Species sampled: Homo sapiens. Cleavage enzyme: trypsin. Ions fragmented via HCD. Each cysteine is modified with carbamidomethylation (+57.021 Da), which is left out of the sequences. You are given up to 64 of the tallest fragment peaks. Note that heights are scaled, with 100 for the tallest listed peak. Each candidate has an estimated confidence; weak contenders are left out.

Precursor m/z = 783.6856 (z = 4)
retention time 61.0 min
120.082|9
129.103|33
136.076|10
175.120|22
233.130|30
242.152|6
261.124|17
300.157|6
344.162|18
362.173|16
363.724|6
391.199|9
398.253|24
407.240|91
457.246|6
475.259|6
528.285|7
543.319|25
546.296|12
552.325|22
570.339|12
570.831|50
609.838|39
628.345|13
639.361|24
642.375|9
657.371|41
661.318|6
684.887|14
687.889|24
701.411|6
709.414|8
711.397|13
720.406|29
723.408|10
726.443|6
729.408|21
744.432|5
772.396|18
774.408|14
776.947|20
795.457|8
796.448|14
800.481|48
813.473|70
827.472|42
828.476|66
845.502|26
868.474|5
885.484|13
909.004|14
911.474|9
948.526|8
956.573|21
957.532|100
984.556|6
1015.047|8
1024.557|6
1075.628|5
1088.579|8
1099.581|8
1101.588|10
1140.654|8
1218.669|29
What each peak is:
  175.120 y1
  726.443 y6
  363.724 y6^2+
  813.473 y7
  407.240 y7^2+
  1140.654 y10
  570.831 y10^2+
  628.345 y11^2+
  684.887 y12^2+
  720.406 y13^2+
  776.947 y14^2+
  827.472 y15^2+
  909.004 y16^2+
  957.532 y17^2+
  1015.047 y18^2+
  1088.579 y19^2+
  242.152 b2
  398.253 b3
  642.375 b5
  729.408 b6
  828.476 b7
  956.573 b8
  552.325 b9^2+
  1218.669 b10
  609.838 b10^2+
  709.414 y6-17
  795.457 y7-18
  796.448 y7-17
  911.474 y8-17
  1024.557 y9-17
  948.526 y17-18^2+
  711.397 b6-18
  543.319 b9-18^2+
  701.411 a6
  800.481 a7
  233.130 PY-28 internal
  261.124 PY internal
  300.157 AID internal
  344.162 PYT-18 internal
  362.173 PYT internal
  391.199 KFD internal
  475.259 PYTL internal
  546.296 PYTLA internal
  120.082 imm. F
  136.076 imm. Y
Leading candidate: IQRPFSVKFDPYTLAIDVLDSPQAVRR [99%]
Modified residues: none | Explained intensity: 79% | Protein: Tyrosine 3-monooxygenase (TH, P07101) | Residues: 482-508 | Precursor neutral mass: 3130.713 Da